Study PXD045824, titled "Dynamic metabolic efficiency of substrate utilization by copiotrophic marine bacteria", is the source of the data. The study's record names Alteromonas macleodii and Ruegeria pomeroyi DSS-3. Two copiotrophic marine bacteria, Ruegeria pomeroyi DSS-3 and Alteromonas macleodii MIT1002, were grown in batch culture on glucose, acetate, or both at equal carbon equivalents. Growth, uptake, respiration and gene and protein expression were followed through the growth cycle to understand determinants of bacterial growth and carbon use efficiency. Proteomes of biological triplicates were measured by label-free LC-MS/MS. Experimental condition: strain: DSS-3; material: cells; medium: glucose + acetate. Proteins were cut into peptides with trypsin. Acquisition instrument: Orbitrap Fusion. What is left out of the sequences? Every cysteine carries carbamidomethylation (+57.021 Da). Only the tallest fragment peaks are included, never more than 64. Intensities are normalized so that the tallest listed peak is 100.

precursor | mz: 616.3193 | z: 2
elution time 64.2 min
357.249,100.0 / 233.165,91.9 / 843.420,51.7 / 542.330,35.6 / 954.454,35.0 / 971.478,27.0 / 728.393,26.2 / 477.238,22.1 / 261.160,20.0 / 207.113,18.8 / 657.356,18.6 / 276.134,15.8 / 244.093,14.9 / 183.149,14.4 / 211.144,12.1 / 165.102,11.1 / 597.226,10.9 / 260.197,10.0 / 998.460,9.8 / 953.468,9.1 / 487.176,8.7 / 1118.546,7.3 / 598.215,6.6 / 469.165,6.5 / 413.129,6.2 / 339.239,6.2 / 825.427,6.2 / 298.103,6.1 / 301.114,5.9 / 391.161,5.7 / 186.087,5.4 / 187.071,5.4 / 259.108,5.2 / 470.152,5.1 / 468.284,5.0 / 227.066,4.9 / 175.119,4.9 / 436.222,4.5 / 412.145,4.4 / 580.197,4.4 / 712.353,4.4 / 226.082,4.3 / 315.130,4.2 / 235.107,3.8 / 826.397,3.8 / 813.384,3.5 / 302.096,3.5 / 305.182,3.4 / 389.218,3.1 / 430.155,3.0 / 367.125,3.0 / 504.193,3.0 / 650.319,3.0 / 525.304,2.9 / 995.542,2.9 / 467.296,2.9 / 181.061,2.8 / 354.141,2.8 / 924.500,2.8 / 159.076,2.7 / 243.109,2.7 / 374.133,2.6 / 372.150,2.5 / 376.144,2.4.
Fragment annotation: 159.076 = int DA-CO; 183.149 = int PL-CO; 186.087 = int GQ; 187.071 = int DA; 211.144 = int PL; 233.165 = a2+; 244.093 = int QD; 260.197 = y2+; 261.160 = b2+; 276.134 = int FQ; 301.114 = int DGQ; 302.096 = int DAD; 315.130 = int QDA; 339.239 = y3-H2O+; 357.249 = y3+; 372.150 = int ADGQ; 389.218 = b3+; 391.161 = int FQD; 430.155 = int QDAD; 467.296 = y4-H2O+; 468.284 = y4-NH3+; 477.238 = y9-H2O++; 525.304 = y5-NH3+; 542.330 = y5+; 657.356 = y6+; 728.393 = y7+; 826.397 = y8-NH3+; 843.420 = y8+; 953.468 = y9-H2O+; 954.454 = y9-NH3+; 971.478 = y9+; 1118.546 = y10+
First choice: LFQDADGQPLK (very strong)
Elemental formula: C55H86N14O18
Calculated mass: 1230.6245 Da
Intensity explained: 77%
Backbone bonds with an ion: 8 of 10
Source protein: Glutathione hydrolase proenzyme (ggt, Q5LVR7)
Protein's organism: Ruegeria pomeroyi
Order not shown by the fragments: G7-Q8, L10-K11
Probable co-eluting peptide: AYGGAYDVMASK/2 at m/z 616.78, with 235.107 = b2+; 305.182 = y3+; 436.222 = y4+; 650.319 = y6+; 813.384 = y7+; 998.460 = y10+